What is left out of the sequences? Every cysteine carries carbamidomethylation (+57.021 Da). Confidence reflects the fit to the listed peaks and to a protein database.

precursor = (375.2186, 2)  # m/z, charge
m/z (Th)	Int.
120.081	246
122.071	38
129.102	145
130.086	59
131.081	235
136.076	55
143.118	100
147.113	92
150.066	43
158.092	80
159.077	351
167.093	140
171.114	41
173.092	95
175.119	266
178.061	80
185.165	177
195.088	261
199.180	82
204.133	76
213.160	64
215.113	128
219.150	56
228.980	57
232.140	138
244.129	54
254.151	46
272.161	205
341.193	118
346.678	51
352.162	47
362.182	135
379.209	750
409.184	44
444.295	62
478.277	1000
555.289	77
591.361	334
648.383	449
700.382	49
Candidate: TGLVFGR
Probability: 99%
Next best: n/a
Mods: none; Monoisotopic mass: 748.4232 Da; Precursor mass error: -0.7 ppm; Cleavages seen: 6 of 6; Order taken from the database: none
Assignments:
175.119	y(1)
232.140	y(2)
379.209	y(3)
478.277	y(4)
591.361	y(5)
648.383	y(6)
159.077	b(2)
272.161	b(3)
158.092	y(1)-NH3
215.113	y(2)-NH3
362.182	y(3)-NH3
254.151	b(3)-H2O
131.081	a(2)
143.118	int GL-CO
171.114	int GL
185.165	int LV-CO
213.160	int LV
120.081	immonium F

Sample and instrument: The sample: organism: Metallosphaera javensis; material: whole cells; treatment: none (host monoculture). The digest was prepared with trypsin. The fragmentation method was HCD, and the measurements were made on Orbitrap Exploris 480.